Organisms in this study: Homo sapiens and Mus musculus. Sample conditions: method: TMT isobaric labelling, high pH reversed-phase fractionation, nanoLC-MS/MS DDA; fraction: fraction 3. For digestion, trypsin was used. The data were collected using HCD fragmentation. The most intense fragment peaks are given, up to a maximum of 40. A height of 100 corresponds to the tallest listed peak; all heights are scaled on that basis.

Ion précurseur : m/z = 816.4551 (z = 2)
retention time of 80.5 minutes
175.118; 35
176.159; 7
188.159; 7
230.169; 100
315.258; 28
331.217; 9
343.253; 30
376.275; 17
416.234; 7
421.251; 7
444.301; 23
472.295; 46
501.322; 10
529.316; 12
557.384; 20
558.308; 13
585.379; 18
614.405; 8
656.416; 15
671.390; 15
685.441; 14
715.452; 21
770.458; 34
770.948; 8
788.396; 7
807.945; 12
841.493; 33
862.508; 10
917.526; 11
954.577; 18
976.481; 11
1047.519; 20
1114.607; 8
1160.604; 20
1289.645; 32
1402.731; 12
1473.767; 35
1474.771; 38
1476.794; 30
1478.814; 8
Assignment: [TMT6plex]-IEIANALC[Carbamidomethyl]LTER
Confidence in the match: firm
Error: +2.5 ppm
Bonds covered: 9 of 11
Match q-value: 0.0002
Neutral mass: 1630.896 Da
Stretches of unproven order: L9-E11
Annotated peaks:
175.118; 35 "y1"
176.159; 7 "?"
188.159; 7 "?"
230.169; 100 "intact tag"
315.258; 28 "a1"
331.217; 9 "?"
343.253; 30 "b1"
376.275; 17 "?"
416.234; 7 "?"
421.251; 7 "?"
444.301; 23 "a2"
472.295; 46 "b2"
501.322; 10 "?"
529.316; 12 "?"
557.384; 20 "a3"
558.308; 13 "?"
585.379; 18 "b3"
614.405; 8 "?"
656.416; 15 "b4"
671.390; 15 "?"
685.441; 14 "?"
715.452; 21 "?"
770.458; 34 "b5"
770.948; 8 "?"
788.396; 7 "?"
807.945; 12 "?"
841.493; 33 "b6"
862.508; 10 "?"
917.526; 11 "?"
954.577; 18 "b7"
976.481; 11 "y8"
1047.519; 20 "y9"
1114.607; 8 "b8"
1160.604; 20 "y10"
1289.645; 32 "y11"
1402.731; 12 "?"
1473.767; 35 "?"
1474.771; 38 "?"
1476.794; 30 "?"
1478.814; 8 "?"